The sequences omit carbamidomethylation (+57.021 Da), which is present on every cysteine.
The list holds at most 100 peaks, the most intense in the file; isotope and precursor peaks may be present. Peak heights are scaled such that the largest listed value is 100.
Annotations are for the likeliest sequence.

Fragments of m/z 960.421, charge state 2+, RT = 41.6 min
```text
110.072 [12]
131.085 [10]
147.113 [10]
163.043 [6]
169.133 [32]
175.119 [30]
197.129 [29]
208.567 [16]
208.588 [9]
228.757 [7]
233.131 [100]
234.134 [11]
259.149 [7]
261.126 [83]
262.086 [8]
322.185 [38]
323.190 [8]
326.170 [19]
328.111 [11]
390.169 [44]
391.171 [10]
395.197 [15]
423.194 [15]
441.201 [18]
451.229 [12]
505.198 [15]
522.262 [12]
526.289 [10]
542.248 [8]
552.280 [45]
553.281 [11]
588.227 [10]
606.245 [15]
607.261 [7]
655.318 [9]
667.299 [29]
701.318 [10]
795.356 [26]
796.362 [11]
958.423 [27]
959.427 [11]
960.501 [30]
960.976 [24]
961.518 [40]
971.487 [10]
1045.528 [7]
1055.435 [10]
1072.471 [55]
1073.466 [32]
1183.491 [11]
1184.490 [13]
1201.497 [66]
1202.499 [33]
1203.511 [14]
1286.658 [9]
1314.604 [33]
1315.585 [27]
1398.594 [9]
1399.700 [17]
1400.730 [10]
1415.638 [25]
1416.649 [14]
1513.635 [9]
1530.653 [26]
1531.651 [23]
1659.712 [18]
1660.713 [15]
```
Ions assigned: 175.119 y1+ | 322.185 y2+ | 451.229 y3+ | 552.280 y4+ | 667.299 y5+ | 795.356 y6+ | 958.423 y7+ | 1072.471 y8+ | 1201.497 y9+ | 1314.604 y10+ | 1415.638 y11+ | 1530.653 y12+ | 1659.712 y13+ | 261.126 b2+ | 390.169 b3+ | 505.198 b4+ | 606.245 b5+ | 1055.435 y8-NH3+ | 1183.491 y9-H2O+ | 1184.490 y9-NH3+ | 1398.594 y11-NH3+ | 1513.635 y12-NH3+ | 197.129 b2-CH4SO+ | 326.170 b3-CH4SO+ | 542.248 b5-CH4SO+ | 588.227 b5-H2O+ | 701.318 b6-H2O+ | 233.131 a2+ | 234.134 a2+ isotope | 323.190 y2+ isotope | 391.171 b3+ isotope | 553.281 y4+ isotope | 796.362 y6+ isotope | 959.427 y7+ isotope | 1073.466 y8+ isotope | 1202.499 y9+ isotope | 1203.511 y9+ 2nd isotope | 1416.649 y11+ isotope | 1531.651 y12+ isotope | 1660.713 y13+ isotope
Best match: M(+15.99)LEDTLENYQDTEFR, high
Modified residues: oxidation on M1
Share of listed intensity explained: 72%
Bonds covered: 13 of 14
Precursor neutral mass: 1918.827 Da
Stretches of unproven order: M1-L2

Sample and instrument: Digestion enzyme: trypsin. For these measurements the instrument was Q Exactive and fragmentation was done by HCD.